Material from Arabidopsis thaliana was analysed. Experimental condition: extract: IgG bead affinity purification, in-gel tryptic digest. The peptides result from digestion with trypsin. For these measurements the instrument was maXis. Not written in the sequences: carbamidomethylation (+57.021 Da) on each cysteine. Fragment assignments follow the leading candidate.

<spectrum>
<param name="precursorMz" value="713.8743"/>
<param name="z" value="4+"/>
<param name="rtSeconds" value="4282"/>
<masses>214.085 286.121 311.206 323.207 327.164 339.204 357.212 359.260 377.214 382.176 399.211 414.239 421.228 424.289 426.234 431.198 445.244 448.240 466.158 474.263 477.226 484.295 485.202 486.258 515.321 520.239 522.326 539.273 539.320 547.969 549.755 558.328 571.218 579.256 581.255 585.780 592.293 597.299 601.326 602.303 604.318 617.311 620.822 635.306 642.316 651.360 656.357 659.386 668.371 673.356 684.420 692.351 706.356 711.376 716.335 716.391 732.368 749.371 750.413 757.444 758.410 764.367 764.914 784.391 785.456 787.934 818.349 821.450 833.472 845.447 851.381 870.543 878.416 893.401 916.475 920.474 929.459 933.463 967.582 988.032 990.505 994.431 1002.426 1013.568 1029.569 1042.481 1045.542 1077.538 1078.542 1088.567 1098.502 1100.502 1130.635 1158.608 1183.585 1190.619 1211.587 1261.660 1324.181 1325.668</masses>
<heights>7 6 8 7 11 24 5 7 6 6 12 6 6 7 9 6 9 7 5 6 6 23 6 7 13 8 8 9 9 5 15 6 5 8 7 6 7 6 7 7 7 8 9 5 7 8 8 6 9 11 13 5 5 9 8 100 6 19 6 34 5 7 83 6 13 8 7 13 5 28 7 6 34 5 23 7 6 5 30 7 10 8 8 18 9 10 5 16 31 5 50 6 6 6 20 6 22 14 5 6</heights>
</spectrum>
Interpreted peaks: 359.260 = y3+; 522.326 = y4+; 659.386 = y5+; 990.505 = y8+; 1077.538 = y9+; 539.273 = y9++; 1190.619 = y10+; 1261.660 = y11+; 421.228 = y11+++; 716.391 = y13++; 764.914 = y14++; 821.450 = y15++; 547.969 = y15+++; 988.032 = y18++; 602.303 = b5+; 749.371 = b6+; 878.416 = b7+; 1098.502 = b9+; 549.755 = b9++; 1211.587 = b10+; 711.376 = b12++; 431.198 = b7-NH3++; 597.299 = b10-H2O++; 1088.567 = b20-H2O++; 1183.585 = a10+; 339.204 = internal PGLA; 539.320 = internal PGLAIS
Rank 1: NYRPAFEYGLLPGLAISAMEHYVLK
How sure: high, 99%
Monoisotopic mass: 2851.4731 Da | Share of listed intensity explained: 44% | Backbone bonds with an ion: 14 of 24 | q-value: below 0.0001 | Precursor neutral mass: 2851.468 Da | Residues whose order the peaks leave open: N1-A5, Y8-G9, G13-L14, A18-E20, V23-K25